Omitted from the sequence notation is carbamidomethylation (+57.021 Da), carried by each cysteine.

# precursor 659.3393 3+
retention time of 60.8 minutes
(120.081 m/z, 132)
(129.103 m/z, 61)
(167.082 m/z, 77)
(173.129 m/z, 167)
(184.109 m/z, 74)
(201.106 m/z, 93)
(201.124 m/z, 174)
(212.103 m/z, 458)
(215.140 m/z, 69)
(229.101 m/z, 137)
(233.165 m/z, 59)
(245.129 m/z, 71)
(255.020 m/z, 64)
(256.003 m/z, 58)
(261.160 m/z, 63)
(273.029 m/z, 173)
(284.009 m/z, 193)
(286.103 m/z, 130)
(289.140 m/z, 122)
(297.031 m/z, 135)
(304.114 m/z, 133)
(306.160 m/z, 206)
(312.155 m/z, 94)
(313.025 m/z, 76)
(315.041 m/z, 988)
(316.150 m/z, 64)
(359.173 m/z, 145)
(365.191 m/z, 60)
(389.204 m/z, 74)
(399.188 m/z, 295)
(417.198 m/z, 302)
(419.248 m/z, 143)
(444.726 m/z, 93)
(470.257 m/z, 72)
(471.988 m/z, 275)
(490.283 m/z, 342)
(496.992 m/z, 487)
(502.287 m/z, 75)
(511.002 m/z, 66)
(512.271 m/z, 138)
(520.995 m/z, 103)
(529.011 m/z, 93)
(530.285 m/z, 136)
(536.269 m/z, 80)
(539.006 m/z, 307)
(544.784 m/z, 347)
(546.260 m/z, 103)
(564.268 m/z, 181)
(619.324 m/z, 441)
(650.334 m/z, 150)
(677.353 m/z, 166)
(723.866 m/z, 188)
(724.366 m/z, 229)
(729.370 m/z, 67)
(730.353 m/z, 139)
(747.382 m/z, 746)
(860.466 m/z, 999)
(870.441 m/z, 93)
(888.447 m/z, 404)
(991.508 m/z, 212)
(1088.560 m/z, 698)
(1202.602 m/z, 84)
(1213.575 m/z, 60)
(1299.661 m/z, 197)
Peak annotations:
mz,ion
306.16,y2 +RM
419.25,y3 +I
490.28,y4 +A
619.32,y5 +E
747.38,y6 +Q
860.47,y7 +L
991.51,y8 +M
1088.56,y9 +P
544.78,y9^2
1202.60,y10 +N
1299.66,y11 +P
650.33,y11^2
723.87,y12^2 +F
201.12,b2 +IS
316.15,b3 +D
417.20,b4 +T
530.29,b5 +I
677.35,b6 +F
888.45,b8 +PN
729.37,y6-18
730.35,y6-17
365.19,y6-18^2
536.27,y9-17^2
399.19,b4-18
512.27,b5-18
870.44,b8-18
173.13,a2
389.20,a4
502.29,a5
184.11,int PN-28
201.11,int PM-28
212.10,int PN
215.14,int TI
229.10,int PM
233.17,int IF-28
245.13,int FP
261.16,int IF
286.10,int SDT-18
304.11,int SDT
359.17,int FPN
120.08,imm F
724.37,y12^2 M+1
Rank 1: ISDTIFPNPMLQEAIRM
Reliability: 0.99
Monoisotopic mass: 1974.9907 Da | Mass error: +2.7 ppm | Bond coverage: 14 of 16 | Neutral mass: 1974.996 Da

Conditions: Species: Homo sapiens. Peptides were fragmented with HCD.